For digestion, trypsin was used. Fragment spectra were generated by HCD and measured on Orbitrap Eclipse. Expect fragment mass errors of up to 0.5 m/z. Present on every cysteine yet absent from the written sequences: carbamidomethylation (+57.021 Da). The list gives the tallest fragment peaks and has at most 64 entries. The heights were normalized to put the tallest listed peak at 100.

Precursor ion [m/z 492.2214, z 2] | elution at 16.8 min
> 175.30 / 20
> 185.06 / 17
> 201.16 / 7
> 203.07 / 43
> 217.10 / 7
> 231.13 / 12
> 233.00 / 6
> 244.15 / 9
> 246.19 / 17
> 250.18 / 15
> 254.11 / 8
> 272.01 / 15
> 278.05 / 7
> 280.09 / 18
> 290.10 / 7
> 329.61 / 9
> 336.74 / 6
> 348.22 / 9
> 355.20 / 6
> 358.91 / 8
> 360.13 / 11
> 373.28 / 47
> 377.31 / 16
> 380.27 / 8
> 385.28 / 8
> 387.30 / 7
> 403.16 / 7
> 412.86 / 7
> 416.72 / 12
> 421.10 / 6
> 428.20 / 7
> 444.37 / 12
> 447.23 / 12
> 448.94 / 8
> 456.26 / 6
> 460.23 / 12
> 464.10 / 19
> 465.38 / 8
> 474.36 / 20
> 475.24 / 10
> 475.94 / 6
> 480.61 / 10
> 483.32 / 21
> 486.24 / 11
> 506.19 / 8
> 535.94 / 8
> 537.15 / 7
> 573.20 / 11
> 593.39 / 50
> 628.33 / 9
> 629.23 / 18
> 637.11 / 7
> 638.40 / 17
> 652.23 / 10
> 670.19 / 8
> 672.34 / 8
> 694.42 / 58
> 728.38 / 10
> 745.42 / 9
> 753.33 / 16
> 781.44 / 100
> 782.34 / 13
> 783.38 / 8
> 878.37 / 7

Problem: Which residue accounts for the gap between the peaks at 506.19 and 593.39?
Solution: A residue mass of 87.03, that of serine (S), matches the observed gap of 87.20.

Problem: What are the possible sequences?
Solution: DSSTSEMVK
Confidence in the match: very high, 99%

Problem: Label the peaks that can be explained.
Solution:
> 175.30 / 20 unassigned
> 185.06 / 17 b2-H2O
> 201.16 / 7 unassigned
> 203.07 / 43 b2
> 217.10 / 7 unassigned
> 231.13 / 12 unassigned
> 233.00 / 6 unassigned
> 244.15 / 9 unassigned
> 246.19 / 17 y2
> 250.18 / 15 unassigned
> 254.11 / 8 unassigned
> 272.01 / 15 unassigned
> 278.05 / 7 unassigned
> 280.09 / 18 unassigned
> 290.10 / 7 b3
> 329.61 / 9 unassigned
> 336.74 / 6 unassigned
> 348.22 / 9 unassigned
> 355.20 / 6 unassigned
> 358.91 / 8 unassigned
> 360.13 / 11 unassigned
> 373.28 / 47 b4-H2O
> 377.31 / 16 y3
> 380.27 / 8 unassigned
> 385.28 / 8 unassigned
> 387.30 / 7 unassigned
> 403.16 / 7 unassigned
> 412.86 / 7 unassigned
> 416.72 / 12 unassigned
> 421.10 / 6 unassigned
> 428.20 / 7 unassigned
> 444.37 / 12 unassigned
> 447.23 / 12 unassigned
> 448.94 / 8 unassigned
> 456.26 / 6 unassigned
> 460.23 / 12 b5-H2O
> 464.10 / 19 unassigned
> 465.38 / 8 unassigned
> 474.36 / 20 unassigned
> 475.24 / 10 unassigned
> 475.94 / 6 unassigned
> 480.61 / 10 unassigned
> 483.32 / 21 precursor-H2O 2+
> 486.24 / 11 unassigned
> 506.19 / 8 y4
> 535.94 / 8 unassigned
> 537.15 / 7 unassigned
> 573.20 / 11 unassigned
> 593.39 / 50 y5
> 628.33 / 9 unassigned
> 629.23 / 18 unassigned
> 637.11 / 7 unassigned
> 638.40 / 17 unassigned
> 652.23 / 10 unassigned
> 670.19 / 8 unassigned
> 672.34 / 8 unassigned
> 694.42 / 58 y6
> 728.38 / 10 unassigned
> 745.42 / 9 unassigned
> 753.33 / 16 unassigned
> 781.44 / 100 y7
> 782.34 / 13 y7 M+1
> 783.38 / 8 unassigned
> 878.37 / 7 unassigned

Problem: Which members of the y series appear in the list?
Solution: y2, y3, y4, y5, y6 and y7.